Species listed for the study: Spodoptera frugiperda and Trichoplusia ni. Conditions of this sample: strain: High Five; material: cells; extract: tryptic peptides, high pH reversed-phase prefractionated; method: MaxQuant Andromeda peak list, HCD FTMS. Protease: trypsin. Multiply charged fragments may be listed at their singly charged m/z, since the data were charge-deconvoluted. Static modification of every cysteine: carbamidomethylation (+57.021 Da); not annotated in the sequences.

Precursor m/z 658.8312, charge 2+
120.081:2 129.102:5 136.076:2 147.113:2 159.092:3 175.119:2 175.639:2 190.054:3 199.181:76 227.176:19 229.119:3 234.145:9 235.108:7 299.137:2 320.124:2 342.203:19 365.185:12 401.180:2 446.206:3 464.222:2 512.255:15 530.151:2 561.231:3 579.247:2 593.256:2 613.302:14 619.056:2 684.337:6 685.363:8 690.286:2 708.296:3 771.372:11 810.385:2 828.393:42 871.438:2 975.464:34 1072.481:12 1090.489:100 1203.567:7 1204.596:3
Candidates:
1. LIDFGSATFMSK, probability 99%
Mods: none | Elemental formula: C60H93N13O18S | Theoretical neutral mass: 1315.6482 Da | Precursor mass error: -0.3 ppm | Cleavages seen: 11 of 11 | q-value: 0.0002 | Observed mass: 1315.648 Da | Residues whose order the peaks leave open: none
Assigned peaks:
ion	m/z
immonium F	120.081
y1-H2O+	129.102
y1+	147.113
a2+	199.181
b2+	227.176
int. ID	229.119
y2+	234.145
int. DFG	320.124
b3+	342.203
y3+	365.185
y4+	512.255
y5+	613.302
y6+	684.337
y7+	771.372
y8-H2O+	810.385
y8+	828.393
y9+	975.464
y10-H2O+	1072.481
y10+	1090.489
y11+	1203.567